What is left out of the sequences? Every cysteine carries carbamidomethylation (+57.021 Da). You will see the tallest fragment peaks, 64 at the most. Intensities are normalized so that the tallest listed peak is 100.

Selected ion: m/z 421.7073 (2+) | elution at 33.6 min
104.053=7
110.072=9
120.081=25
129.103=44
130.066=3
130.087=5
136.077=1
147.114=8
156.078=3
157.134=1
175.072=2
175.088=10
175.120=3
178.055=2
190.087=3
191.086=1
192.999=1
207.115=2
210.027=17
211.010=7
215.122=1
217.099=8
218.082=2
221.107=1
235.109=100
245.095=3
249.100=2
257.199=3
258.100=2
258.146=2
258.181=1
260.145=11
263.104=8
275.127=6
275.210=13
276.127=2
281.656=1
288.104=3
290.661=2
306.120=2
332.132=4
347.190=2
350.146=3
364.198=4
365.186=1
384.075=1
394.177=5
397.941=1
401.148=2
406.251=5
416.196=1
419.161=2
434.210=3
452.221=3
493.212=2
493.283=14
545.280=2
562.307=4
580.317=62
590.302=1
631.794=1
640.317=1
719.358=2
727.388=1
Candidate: DFSSMKK [0.99]
Molecular formula: C36H59N9O12S
Calculated mass: 841.4004 Da
Precursor mass error: -0.4 ppm
Explained intensity: 72%
Bond coverage: 6 of 6
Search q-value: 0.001
Source protein: Large ribosomal subunit protein uL3 (RPL3, P39023)
Position in protein: 149-155
Organism: Homo sapiens
Measured neutral mass: 841.400 Da
Identified fragments: 235.109 -> a(2), 580.317 -> y(5), 129.103 -> y(1)-18, 120.081 -> imm(F), 493.283 -> y(4), 275.210 -> y(2), 260.145 -> int. MK, 263.104 -> b(2), 147.114 -> y(1), 104.053 -> imm(M), 406.251 -> y(3), 130.087 -> y(1)-17, 562.307 -> y(5)-18, 364.198 -> y(6)^2+, 257.199 -> y(2)-18, 434.210 -> int. SSMK, 245.095 -> b(2)-18, 419.161 -> b(4)-18, 290.661 -> y(5)^2+, 175.072 -> int. SS, 727.388 -> y(6), 281.656 -> y(5)-18^2+, 258.181 -> y(2)-17

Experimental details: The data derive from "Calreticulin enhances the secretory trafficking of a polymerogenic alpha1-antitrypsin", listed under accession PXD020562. The sample was prepared from Homo sapiens. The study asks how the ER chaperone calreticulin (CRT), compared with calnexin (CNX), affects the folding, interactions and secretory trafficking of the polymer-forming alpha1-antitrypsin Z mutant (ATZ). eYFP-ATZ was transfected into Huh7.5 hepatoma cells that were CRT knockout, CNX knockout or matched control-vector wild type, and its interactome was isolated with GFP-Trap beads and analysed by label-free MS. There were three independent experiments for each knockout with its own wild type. Sample details: strain: Huh7.5; material: hepatoma cells; treatment: transfected with eYFP-ATZ; extract: GFP-Trap pull-down of eYFP-ATZ. The protease used was trypsin. MS/MS fragmentation: HCD.